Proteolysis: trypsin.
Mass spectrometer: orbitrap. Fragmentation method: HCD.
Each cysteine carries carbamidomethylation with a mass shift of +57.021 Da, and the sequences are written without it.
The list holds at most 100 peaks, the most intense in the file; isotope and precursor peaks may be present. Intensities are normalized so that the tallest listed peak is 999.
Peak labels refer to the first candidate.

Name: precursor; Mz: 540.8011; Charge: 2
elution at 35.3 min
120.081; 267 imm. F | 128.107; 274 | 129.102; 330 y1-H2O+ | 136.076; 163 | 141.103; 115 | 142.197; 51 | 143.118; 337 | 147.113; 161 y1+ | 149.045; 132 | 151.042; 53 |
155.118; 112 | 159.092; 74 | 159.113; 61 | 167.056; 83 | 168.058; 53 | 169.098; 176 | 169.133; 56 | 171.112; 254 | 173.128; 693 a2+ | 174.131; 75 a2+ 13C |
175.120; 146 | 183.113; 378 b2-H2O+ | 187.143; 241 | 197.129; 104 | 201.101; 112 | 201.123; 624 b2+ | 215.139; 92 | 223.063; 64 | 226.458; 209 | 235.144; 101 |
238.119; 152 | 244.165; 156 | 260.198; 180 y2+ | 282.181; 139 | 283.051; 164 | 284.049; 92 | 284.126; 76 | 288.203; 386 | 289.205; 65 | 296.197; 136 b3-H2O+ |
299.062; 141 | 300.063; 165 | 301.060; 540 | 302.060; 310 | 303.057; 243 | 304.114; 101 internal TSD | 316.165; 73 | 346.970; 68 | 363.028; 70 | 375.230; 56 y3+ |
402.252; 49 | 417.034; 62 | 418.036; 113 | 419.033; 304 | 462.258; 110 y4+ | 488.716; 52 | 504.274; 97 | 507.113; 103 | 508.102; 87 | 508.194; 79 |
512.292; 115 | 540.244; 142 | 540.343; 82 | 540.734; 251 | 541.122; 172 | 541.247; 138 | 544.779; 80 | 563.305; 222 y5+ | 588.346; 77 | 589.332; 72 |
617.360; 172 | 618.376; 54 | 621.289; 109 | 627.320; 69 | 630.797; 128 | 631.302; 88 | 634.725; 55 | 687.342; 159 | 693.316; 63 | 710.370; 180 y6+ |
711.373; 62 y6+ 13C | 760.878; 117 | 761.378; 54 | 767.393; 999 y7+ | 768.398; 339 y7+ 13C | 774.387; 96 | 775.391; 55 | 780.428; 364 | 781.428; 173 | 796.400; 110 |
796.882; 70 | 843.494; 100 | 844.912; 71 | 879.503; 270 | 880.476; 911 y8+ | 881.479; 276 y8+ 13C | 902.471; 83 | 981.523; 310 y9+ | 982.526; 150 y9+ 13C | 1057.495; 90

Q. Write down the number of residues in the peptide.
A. 10 residues in total.

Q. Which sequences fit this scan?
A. VTLGFTSDIK
ID confidence: 99%
Not ruled out: -

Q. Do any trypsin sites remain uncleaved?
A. No, none.

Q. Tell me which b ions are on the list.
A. b2.